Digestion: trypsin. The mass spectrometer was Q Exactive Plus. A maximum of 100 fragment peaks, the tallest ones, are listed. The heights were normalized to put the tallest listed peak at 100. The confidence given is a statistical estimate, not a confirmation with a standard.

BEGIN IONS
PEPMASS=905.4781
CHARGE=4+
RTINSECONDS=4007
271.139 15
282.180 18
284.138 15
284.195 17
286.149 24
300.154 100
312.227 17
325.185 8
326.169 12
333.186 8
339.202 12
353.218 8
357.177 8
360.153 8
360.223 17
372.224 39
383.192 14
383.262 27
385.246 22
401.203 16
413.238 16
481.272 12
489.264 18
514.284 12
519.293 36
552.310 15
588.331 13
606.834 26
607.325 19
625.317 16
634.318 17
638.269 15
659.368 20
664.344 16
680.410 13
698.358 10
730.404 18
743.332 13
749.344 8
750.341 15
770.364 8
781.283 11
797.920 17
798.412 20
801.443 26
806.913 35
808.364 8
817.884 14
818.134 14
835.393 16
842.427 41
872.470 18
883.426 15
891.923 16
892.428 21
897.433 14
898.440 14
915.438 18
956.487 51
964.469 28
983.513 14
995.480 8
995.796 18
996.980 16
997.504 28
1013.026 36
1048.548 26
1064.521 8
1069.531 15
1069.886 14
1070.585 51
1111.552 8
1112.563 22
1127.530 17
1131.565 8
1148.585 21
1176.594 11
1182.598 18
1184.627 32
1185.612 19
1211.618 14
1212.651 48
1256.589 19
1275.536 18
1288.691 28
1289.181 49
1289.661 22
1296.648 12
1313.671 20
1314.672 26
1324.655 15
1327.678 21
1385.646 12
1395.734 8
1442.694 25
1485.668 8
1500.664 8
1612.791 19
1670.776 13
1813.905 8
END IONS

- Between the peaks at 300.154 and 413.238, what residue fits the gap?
  The gap is 113.084, which matches leucine or isoleucine (L/I), residue mass 113.084.

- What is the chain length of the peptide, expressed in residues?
  It has 36 residues.

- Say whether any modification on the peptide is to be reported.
  None to report.

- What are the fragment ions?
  {"y3 +NVK": 360.223, "y4 +E": 489.264, "y5 +V": 588.331, "y6 +A": 659.368, "y7 +A": 730.404, "y8 +A": 801.443, "y9 +A": 872.470, "y12 +PDK": 1212.651, "y12++": 606.834, "y13 +D": 1327.678, "y13++": 664.344, "y14 +D": 1442.694, "y16++ +GL": 806.913, "y17++ +A": 842.427, "y19++ +VE": 956.487, "y20++ +I": 1013.026, "y21++ +A": 1048.548, "y22++ +Q": 1112.563, "b3 +LDA": 300.154, "b4 +L": 413.238, "b5 +T": 514.284, "b9": 915.438, "b12 +KPA": 1211.618, "b14 +IA": 1395.734, "b16++ +QA": 797.920, "y18-NH3++": 898.440, "b6-H2O": 625.317, "b9-H2O": 897.433, "a4": 385.246, "int AQA": 271.139, "int PAI": 282.180, "int AIV": 284.195, "int PAIA": 353.218, "int VEAG": 357.177, "int DALT": 401.203, "int PAIAQ": 481.272, "int PAIAQA": 552.310}

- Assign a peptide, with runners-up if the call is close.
  LDALTESNAKPAIAQAIVEAGLDDPDKAAAAVENVK (99%)

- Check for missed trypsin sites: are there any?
  1, on the C-terminal side of K27.

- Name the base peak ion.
  Identity of m/z 300.154: b3 - the first 3 residues (LDA), charge 1+.

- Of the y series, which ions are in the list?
  y3, y4, y5, y6, y7, y8, y9, y12, y13, y14, y16, y17, y19, y20, y21 and y22.